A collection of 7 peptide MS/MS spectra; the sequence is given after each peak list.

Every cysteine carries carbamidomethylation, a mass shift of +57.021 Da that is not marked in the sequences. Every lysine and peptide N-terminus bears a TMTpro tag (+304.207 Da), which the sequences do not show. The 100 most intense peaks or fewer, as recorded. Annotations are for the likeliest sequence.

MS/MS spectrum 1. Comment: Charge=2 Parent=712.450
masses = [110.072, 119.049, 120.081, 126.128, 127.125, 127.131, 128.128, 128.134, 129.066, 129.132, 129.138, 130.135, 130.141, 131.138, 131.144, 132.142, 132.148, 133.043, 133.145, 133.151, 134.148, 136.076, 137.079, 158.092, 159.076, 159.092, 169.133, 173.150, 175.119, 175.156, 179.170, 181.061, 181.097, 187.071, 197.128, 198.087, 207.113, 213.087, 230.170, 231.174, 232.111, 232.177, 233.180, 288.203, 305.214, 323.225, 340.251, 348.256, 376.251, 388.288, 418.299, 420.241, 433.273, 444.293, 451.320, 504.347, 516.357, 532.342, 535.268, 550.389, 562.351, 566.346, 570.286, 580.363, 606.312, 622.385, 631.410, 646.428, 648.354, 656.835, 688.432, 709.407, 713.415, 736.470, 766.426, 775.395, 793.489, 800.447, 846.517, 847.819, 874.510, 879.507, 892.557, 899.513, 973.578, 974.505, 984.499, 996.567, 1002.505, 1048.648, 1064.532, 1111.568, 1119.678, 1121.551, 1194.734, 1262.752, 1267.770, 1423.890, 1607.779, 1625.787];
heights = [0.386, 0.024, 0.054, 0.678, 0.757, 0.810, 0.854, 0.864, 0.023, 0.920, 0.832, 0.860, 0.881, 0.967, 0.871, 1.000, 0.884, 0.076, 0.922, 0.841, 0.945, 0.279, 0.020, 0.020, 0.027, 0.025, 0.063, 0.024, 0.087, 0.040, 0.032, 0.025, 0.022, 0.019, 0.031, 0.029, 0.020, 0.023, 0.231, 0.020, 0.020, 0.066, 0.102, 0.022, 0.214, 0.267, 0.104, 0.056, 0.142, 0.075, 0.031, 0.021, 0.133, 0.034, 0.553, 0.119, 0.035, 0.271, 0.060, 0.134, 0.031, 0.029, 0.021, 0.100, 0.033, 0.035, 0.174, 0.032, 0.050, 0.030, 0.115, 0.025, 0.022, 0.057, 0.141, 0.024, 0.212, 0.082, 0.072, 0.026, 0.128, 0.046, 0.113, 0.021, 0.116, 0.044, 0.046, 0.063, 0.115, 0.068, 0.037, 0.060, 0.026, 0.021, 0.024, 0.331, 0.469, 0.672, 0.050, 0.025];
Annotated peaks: y1 = 451.320, y2 = 550.389, y3 = 736.470, y4 = 793.489, y5 = 892.557, y7 = 1048.648, b1 = 376.251, b2 = 433.273, b3 = 532.342, b4 = 631.410, b5 = 688.432, b6 = 874.510, b7 = 973.578, a1 = 348.256, a3 = 504.347, a6 = 846.517, p = 1423.890, imm(W) = 159.092, intact tag = 305.214, reporter = 126.128, reporter = 127.125, reporter = 127.131, reporter = 128.128, reporter = 128.134, reporter = 129.132, reporter = 129.138, reporter = 130.135, reporter = 130.141, reporter = 131.138, reporter = 131.144, reporter = 132.142, reporter = 132.148, reporter = 133.145, reporter = 133.151, reporter = 134.148
Suggested sequence: AGVVGWVK
Estimated probability: 99%
Formula: C55[13C]14H112N12[15N]4O15
Calculated monoisotopic mass: 1422.8844 Da
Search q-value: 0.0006
Protein: Acylphosphatase (ACYP2, A0A9F2MYT8)
Taxon: Python bivittatus
Observed mass: 1422.885 Da

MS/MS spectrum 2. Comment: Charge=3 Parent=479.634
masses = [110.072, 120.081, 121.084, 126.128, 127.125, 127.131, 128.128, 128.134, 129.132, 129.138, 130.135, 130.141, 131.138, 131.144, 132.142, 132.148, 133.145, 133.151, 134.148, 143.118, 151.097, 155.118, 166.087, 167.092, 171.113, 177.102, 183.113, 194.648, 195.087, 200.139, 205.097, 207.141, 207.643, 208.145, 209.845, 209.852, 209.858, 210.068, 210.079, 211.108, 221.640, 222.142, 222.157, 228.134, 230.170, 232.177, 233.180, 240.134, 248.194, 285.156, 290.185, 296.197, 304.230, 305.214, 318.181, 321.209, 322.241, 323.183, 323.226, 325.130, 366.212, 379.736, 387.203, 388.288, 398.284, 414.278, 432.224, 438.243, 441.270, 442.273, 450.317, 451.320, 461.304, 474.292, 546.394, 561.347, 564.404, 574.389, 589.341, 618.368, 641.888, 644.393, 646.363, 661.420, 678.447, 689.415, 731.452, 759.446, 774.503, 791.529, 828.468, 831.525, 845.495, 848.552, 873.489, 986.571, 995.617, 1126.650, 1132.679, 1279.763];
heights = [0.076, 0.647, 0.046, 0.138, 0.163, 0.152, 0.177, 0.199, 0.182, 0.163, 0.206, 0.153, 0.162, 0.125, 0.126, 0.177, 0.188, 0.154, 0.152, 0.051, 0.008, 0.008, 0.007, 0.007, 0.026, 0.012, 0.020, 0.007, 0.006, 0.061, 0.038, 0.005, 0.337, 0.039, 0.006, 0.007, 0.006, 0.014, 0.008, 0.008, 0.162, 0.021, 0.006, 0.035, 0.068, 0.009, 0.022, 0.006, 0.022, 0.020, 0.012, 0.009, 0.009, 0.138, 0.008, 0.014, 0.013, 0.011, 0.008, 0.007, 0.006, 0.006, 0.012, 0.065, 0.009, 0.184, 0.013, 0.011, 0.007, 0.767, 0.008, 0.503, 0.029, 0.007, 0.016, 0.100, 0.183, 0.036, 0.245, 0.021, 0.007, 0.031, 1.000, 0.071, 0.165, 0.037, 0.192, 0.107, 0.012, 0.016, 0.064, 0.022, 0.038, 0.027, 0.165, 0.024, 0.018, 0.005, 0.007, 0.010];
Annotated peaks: y1 = 451.320, y2 = 564.404, y3 = 678.447, y4 = 791.529, y5 = 848.552, y6 = 995.617, b1 = 442.273, b1(2+) = 221.640, b2 = 589.341, b3 = 646.363, b4 = 759.446, b5 = 873.489, b6 = 986.571, y2-H2O = 546.394, y3-NH3 = 661.420, y4-NH3 = 774.503, y5-NH3 = 831.525, a1 = 414.278, a2 = 561.347, a3 = 618.368, a4 = 731.452, a5 = 845.495, internal-GL-CO = 143.118, internal-GL = 171.113, internal-FG-CO = 177.102, internal-LN-CO = 200.139, internal-FG = 205.097, internal-LN = 228.134, internal-GLN = 285.156, internal-FGL = 318.181, internal-FGLN = 432.224, imm(H) = 110.072, imm(F) = 120.081, intact tag = 305.214, reporter = 126.128, reporter = 127.125, reporter = 127.131, reporter = 128.128, reporter = 128.134, reporter = 129.132, reporter = 129.138, reporter = 130.135, reporter = 130.141, reporter = 131.138, reporter = 131.144, reporter = 132.142, reporter = 132.148, reporter = 133.145, reporter = 133.151, reporter = 134.148, imm(F) iso1 = 121.084, b1(2+) iso1 = 222.142
Suggested sequence: HFGLNLK
Estimated probability: 99%
Formula: C55[13C]14H111N13[15N]4O15
Calculated monoisotopic mass: 1435.8797 Da
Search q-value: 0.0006
Protein: Laminin subunit alpha-2 (LAMA2, A0A9F5ICV6)
Taxon: Python bivittatus
Observed mass: 1435.880 Da

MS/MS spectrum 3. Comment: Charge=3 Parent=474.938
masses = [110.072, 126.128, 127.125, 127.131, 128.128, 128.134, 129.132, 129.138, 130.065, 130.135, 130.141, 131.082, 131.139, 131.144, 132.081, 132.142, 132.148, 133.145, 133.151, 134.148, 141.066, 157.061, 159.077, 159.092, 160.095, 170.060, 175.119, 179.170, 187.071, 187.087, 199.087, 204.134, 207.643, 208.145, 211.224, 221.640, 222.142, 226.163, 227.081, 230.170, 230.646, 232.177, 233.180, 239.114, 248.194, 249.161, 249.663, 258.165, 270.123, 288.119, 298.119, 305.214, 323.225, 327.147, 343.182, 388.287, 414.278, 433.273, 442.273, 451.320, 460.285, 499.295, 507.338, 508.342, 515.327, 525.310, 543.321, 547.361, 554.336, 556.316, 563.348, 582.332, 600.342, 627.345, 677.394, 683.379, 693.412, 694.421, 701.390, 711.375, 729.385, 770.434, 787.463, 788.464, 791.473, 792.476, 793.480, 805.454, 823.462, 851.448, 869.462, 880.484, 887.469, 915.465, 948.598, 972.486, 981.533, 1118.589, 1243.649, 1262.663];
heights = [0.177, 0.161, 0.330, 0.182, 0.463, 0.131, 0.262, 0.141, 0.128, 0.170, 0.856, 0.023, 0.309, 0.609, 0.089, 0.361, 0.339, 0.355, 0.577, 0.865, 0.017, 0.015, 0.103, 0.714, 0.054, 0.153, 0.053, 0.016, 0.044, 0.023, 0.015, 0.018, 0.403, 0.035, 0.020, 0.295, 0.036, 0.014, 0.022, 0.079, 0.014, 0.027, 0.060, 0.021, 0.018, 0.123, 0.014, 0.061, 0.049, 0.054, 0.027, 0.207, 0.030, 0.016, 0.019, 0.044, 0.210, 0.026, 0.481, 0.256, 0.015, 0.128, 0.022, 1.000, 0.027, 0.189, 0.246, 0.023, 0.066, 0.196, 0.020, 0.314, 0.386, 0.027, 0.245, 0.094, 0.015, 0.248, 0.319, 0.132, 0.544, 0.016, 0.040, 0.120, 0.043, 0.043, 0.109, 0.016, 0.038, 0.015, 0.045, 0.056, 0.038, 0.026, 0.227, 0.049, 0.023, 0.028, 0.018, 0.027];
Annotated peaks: y1 = 451.320, y1(2+) = 226.163, y2 = 508.342, y3 = 694.421, y4 = 823.462, y5 = 880.484, y6 = 981.533, b1 = 442.273, b1(2+) = 221.640, b2 = 543.321, b3 = 600.342, b4 = 729.385, b5 = 915.465, b6 = 972.486, y3-NH3 = 677.394, y4-H2O = 805.454, b2-H2O = 525.310, b3-H2O = 582.332, b4-H2O = 711.375, a1 = 414.278, a2 = 515.327, a4 = 701.390, a5 = 887.469, internal-TG-CO = 131.082, internal-TG-H2O = 141.066, internal-TG = 159.077, internal-GE = 187.071, internal-TGE = 288.119, imm(H) = 110.072, imm(W) = 159.092, intact tag = 305.214, reporter = 126.128, reporter = 127.125, reporter = 127.131, reporter = 128.128, reporter = 128.134, reporter = 129.132, reporter = 129.138, reporter = 130.135, reporter = 130.141, reporter = 131.139, reporter = 131.144, reporter = 132.142, reporter = 132.148, reporter = 133.145, reporter = 133.151, reporter = 134.148, imm(W) iso1 = 160.095, b1(2+) iso1 = 222.142
Suggested sequence: HTGEWGK
Estimated probability: 99%
Formula: C52[13C]14H101N13[15N]4O17
Calculated monoisotopic mass: 1421.7912 Da
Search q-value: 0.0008
Protein: Collagen alpha-1(III) chain (COL3A1, A0A9F2QZ14)
Taxon: Python bivittatus
Observed mass: 1421.792 Da

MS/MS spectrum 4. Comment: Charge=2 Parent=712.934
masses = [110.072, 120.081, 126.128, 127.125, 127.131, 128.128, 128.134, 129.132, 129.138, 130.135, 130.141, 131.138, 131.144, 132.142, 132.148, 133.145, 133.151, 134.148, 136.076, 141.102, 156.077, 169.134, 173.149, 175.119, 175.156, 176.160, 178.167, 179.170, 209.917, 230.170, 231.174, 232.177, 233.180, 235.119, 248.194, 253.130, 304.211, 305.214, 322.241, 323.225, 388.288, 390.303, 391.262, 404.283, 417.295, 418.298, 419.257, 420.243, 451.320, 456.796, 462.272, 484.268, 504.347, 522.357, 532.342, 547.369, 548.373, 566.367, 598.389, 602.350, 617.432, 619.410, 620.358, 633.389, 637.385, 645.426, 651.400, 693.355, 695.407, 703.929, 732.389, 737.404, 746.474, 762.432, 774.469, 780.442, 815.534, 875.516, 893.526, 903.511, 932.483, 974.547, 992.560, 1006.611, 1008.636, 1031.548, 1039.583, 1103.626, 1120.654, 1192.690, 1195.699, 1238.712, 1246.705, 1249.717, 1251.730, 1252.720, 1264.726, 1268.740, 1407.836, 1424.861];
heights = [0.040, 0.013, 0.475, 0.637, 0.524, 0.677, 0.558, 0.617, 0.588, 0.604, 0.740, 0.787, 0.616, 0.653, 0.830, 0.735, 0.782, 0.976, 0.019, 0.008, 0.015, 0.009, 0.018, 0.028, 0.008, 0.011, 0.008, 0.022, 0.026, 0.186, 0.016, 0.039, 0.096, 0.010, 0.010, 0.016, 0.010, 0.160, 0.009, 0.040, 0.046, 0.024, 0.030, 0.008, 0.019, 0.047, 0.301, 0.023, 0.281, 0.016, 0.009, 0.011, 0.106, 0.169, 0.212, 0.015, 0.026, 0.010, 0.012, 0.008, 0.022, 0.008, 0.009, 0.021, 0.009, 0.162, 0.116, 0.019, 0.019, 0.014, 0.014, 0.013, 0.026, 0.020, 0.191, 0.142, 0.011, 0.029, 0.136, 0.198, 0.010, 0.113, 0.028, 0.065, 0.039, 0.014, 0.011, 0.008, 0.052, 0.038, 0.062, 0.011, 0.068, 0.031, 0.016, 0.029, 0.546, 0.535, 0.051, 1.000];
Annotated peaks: y1 = 451.320, y2 = 522.357, y3 = 651.400, y4 = 780.442, y5 = 893.526, y6 = 1006.611, b1 = 419.257, b2 = 532.342, b3 = 645.426, b4 = 774.469, b5 = 903.511, b6 = 974.547, y3-H2O = 633.389, y4-H2O = 762.432, y5-H2O = 875.516, a1 = 391.262, a2 = 504.347, a3 = 617.432, a4 = 746.474, p-H2O(2+) = 703.929, p = 1424.861, intact tag = 305.214, reporter = 126.128, reporter = 127.125, reporter = 127.131, reporter = 128.128, reporter = 128.134, reporter = 129.132, reporter = 129.138, reporter = 130.135, reporter = 130.141, reporter = 131.138, reporter = 131.144, reporter = 132.142, reporter = 132.148, reporter = 133.145, reporter = 133.151, reporter = 134.148
Suggested sequence: NILEEAK
Estimated probability: 99%
Formula: C51[13C]14H111N11[15N]4O19
Calculated monoisotopic mass: 1423.8532 Da
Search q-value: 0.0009
Protein: Coatomer subunit beta' (COPB2, A0A9F3W323)
Taxon: Python bivittatus
Observed mass: 1423.853 Da

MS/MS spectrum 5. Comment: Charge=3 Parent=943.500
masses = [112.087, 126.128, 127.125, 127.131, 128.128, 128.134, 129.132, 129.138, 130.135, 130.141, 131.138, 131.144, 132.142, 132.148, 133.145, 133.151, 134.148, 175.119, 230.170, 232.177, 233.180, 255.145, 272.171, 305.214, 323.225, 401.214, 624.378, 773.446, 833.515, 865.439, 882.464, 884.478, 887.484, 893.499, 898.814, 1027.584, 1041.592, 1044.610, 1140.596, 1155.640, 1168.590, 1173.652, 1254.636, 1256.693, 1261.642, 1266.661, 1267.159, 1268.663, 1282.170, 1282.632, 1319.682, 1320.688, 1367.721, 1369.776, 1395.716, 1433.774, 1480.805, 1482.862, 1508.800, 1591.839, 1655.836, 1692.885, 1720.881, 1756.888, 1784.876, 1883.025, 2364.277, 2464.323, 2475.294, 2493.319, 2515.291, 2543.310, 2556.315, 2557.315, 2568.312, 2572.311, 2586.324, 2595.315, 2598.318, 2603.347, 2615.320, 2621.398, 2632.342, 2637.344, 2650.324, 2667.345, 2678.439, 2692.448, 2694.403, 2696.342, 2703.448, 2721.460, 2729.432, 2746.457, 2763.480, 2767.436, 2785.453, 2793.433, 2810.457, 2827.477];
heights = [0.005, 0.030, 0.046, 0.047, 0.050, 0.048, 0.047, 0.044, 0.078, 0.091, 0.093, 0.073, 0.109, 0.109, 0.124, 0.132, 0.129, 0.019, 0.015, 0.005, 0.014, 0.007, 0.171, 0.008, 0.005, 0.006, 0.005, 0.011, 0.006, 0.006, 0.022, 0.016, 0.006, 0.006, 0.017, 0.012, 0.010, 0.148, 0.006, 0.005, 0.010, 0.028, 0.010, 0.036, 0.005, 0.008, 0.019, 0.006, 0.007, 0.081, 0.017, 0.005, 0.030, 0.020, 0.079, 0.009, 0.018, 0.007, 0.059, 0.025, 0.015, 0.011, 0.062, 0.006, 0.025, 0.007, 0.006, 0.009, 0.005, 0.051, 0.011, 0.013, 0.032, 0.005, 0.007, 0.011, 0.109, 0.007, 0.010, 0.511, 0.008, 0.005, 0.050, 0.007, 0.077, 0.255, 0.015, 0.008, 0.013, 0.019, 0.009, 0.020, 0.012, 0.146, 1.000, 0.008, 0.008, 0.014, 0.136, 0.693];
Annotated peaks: y1 = 175.119, y2 = 272.171, y3 = 401.214, y4 = 833.515, y6 = 1044.610, y7 = 1173.652, y9 = 1433.774, b2 = 624.378, b4 = 882.464, b7 = 1168.590, b8 = 1282.632, b9 = 1395.716, b10 = 1508.800, b11 = 1655.836, b12 = 1784.876, y2-NH3 = 255.145, y6-NH3 = 1027.584, y7-H2O = 1155.640, y8-CH4SO = 1256.693, y9-CH4SO = 1369.776, y10-CH4SO = 1482.862, y14-CH4SO = 1883.025, b4-NH3 = 865.439, b11-CH4SO = 1591.839, b12-CH4SO = 1720.881, b15-CH4SO = 2364.277, b16-CH4SO = 2493.319, b17-NH3 = 2637.344, a7 = 1140.596, a8 = 1254.636, a9 = 1367.721, a10 = 1480.805, a12 = 1756.888, imm(R-NH3) = 112.087, intact tag = 305.214, reporter = 126.128, reporter = 127.125, reporter = 127.131, reporter = 128.128, reporter = 128.134, reporter = 129.132, reporter = 129.138, reporter = 130.135, reporter = 130.141, reporter = 131.138, reporter = 131.144, reporter = 132.142, reporter = 132.148, reporter = 133.145, reporter = 133.151, reporter = 134.148
Suggested sequence: YREEASQNLLM(ox)EPNKEPR
Estimated probability: 99%
Formula: C109[13C]14H200N30[15N]4O39S
Calculated monoisotopic mass: 2827.4784 Da
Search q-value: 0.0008
Protein: LIM domain only protein 7 isoform X3 (LMO7, A0A9F5IFL9)
Taxon: Python bivittatus
Observed mass: 2827.478 Da

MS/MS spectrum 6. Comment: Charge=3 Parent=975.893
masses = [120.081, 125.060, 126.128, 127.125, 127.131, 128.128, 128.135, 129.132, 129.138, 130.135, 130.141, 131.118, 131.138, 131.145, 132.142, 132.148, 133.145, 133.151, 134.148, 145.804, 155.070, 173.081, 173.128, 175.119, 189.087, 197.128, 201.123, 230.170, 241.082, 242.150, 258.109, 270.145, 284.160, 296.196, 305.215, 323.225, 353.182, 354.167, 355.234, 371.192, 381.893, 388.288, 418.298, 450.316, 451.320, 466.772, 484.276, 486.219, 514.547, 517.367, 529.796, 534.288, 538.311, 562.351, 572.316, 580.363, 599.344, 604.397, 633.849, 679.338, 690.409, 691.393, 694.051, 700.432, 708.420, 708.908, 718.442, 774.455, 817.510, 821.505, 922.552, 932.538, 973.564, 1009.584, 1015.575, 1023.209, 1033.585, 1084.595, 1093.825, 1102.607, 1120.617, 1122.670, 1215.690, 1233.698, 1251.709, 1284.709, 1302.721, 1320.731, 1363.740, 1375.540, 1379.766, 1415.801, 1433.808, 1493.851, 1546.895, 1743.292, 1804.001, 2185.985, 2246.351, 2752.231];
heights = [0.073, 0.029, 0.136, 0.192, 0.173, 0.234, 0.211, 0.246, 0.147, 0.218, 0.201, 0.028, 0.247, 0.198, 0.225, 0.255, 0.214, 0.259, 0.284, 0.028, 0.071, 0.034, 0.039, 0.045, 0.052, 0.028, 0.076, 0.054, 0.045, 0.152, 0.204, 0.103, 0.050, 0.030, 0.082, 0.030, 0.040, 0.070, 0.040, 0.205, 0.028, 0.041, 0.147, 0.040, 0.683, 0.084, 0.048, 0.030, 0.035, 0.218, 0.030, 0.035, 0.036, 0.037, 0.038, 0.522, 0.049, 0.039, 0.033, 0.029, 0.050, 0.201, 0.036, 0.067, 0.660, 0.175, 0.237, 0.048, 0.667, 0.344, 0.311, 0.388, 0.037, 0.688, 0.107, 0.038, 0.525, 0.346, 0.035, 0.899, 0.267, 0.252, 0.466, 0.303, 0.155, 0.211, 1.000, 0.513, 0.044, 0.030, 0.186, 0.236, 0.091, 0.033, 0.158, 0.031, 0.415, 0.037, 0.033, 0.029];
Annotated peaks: y1 = 451.320, y2 = 580.363, y3 = 708.420, y4 = 821.505, y5 = 922.552, y6 = 1009.584, y7 = 1122.670, y8 = 1251.709, y9 = 1379.766, b1 = 418.298, b2 = 517.367, b3 = 604.397, b4 = 718.442, b5 = 817.510, b6 = 932.538, b7 = 1033.585, b8 = 1120.617, b9 = 1233.698, b10 = 1320.731, b11 = 1433.808, b12 = 1546.895, b14 = 1804.001, y2-H2O = 562.351, y3-H2O = 690.409, y3-NH3 = 691.393, b4-H2O = 700.432, b7-H2O = 1015.575, b8-H2O = 1102.607, b9-H2O = 1215.690, b10-H2O = 1302.721, b11-H2O = 1415.801, internal-SL-CO = 173.128, internal-TS = 189.087, internal-SL = 201.123, internal-LQ = 242.150, internal-QE = 258.109, internal-LQE-H2O = 353.182, internal-LLQ = 355.234, internal-LQE = 371.192, internal-LLQE = 484.276, intact tag = 305.215, reporter = 126.128, reporter = 127.125, reporter = 127.131, reporter = 128.128, reporter = 128.135, reporter = 129.132, reporter = 129.138, reporter = 130.135, reporter = 130.141, reporter = 131.138, reporter = 131.145, reporter = 132.142, reporter = 132.148, reporter = 133.145, reporter = 133.151, reporter = 134.148
Suggested sequence: LVSNVDTSLSLLQEISTLQEK
Estimated probability: 99%
Formula: C116[13C]14H223N27[15N]4O43
Calculated monoisotopic mass: 2924.6567 Da
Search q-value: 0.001
Protein: CAP-Gly domain-containing linker protein 1 isoform X1 (CLIP1, A0A9F5INY3)
Taxon: Python bivittatus
Observed mass: 2924.657 Da

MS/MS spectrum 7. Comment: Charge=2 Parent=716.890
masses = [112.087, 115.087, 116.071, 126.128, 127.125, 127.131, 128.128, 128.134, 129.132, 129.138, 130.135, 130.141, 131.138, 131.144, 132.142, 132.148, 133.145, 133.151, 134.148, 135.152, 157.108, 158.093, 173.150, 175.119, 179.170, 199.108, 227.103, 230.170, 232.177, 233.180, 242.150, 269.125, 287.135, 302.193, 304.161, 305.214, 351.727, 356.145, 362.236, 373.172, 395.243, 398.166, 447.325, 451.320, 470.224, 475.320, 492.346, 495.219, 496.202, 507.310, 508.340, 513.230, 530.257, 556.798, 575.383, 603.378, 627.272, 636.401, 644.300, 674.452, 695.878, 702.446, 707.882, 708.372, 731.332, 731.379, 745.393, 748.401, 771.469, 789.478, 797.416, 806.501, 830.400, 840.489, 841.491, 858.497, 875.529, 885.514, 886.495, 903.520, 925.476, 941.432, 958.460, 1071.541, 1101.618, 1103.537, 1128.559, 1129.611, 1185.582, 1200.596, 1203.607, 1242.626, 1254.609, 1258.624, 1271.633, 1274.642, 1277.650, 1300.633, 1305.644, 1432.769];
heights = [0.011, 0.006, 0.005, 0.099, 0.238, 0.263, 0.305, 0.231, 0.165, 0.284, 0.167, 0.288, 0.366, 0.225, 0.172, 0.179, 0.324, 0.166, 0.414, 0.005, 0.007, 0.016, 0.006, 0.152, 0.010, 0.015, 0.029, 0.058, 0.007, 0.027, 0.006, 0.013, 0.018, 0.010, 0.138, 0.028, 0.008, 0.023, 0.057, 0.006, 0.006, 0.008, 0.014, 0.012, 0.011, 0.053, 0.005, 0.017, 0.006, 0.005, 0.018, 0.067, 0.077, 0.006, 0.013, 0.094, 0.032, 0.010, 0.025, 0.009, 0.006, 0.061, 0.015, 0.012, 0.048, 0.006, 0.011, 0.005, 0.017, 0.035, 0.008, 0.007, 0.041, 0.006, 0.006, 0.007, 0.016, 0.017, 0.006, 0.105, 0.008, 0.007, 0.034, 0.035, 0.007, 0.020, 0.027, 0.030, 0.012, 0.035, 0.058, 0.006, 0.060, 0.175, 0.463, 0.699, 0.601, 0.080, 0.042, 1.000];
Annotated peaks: y1 = 175.119, y2 = 304.161, y4 = 530.257, y5 = 644.300, y6 = 731.332, y7 = 830.400, y8 = 958.460, y9 = 1071.541, b1 = 362.236, b2 = 475.320, b3 = 603.378, b4 = 702.446, b5 = 789.478, b6 = 903.520, b8 = 1129.611, y1-H2O = 157.108, y1-NH3 = 158.093, y2-NH3 = 287.135, y4-NH3 = 513.230, y5-NH3 = 627.272, y8-NH3 = 941.432, b5-H2O = 771.469, b6-H2O = 885.514, b6-NH3 = 886.495, a2 = 447.325, a3 = 575.383, a4 = 674.452, a6 = 875.529, a8 = 1101.618, p-H2O(2+) = 707.882, p-NH3(2+) = 708.372, p = 1432.769, internal-PEE = 356.145, imm(R-NH3) = 112.087, intact tag = 305.214, reporter = 126.128, reporter = 127.125, reporter = 127.131, reporter = 128.128, reporter = 128.134, reporter = 129.132, reporter = 129.138, reporter = 130.135, reporter = 130.141, reporter = 131.138, reporter = 131.144, reporter = 132.142, reporter = 132.148, reporter = 133.145, reporter = 133.151, reporter = 134.148, reporter = 135.152
Suggested sequence: GLQVSNPEER
Estimated probability: 99%
Formula: C54[13C]7H102N16[15N]2O21
Calculated monoisotopic mass: 1431.7642 Da
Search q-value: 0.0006
Protein: Anion exchange protein (SLC4A1, A0A9F2NQB5)
Taxon: Python bivittatus
Observed mass: 1431.765 Da

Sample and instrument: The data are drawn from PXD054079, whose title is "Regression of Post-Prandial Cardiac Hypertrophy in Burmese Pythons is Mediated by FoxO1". Species: Python bivittatus. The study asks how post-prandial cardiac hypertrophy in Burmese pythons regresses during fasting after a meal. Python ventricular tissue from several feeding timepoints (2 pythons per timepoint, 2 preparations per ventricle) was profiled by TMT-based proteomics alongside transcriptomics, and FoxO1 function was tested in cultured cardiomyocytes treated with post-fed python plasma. The protease used was trypsin. Tandem mass spectra were obtained on Q Exactive HF-X. Where isotope peaks gave a fragment's charge, it was converted to its singly charged m/z.